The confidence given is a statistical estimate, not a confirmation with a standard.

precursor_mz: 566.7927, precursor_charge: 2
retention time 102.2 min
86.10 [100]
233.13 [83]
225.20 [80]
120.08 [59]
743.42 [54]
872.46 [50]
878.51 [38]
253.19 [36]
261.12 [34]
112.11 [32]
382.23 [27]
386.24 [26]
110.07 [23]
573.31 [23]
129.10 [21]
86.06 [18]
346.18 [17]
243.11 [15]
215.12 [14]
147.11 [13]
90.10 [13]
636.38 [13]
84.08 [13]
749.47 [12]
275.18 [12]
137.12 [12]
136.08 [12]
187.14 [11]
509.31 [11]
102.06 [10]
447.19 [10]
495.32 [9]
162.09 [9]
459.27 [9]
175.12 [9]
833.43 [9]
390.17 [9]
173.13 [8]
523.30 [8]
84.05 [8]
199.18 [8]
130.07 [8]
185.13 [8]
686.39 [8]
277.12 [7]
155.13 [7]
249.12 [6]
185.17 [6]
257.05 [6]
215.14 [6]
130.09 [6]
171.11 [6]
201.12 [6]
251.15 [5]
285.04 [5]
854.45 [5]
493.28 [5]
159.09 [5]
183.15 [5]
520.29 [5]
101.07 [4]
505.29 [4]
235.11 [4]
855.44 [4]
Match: (ac)-AFEGLNLGNR
ID confidence: 0.75
Fragment ions: {"immonium E-H2O": 84.05, "a1": 86.06, "immonium L/I": 86.10, "immonium E": 102.06, "immonium F": 120.08, "internal GL": 171.11, "y1": 175.12, "a2": 233.13, "b2-H2O": 243.11, "internal FE-CO": 249.12, "b2": 261.12, "internal FE": 277.12, "y3": 346.18, "b3": 390.17, "b4": 447.19, "y4": 459.27, "y5": 573.31, "y6": 686.39, "y7": 743.42, "y8-H2O": 854.45, "y8-NH3": 855.44, "y8": 872.46}

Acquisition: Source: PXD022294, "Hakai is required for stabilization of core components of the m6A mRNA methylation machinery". The specimen is from Drosophila melanogaster. Conditions of this sample: strain: S2R+; material: cells; silac mix: Hakai knockdown (heavy) vs lacZ control knockdown (light), forward. Proteolysis was carried out with trypsin. Fragmentation was carried out by HCD, with Q Exactive Plus as the instrument.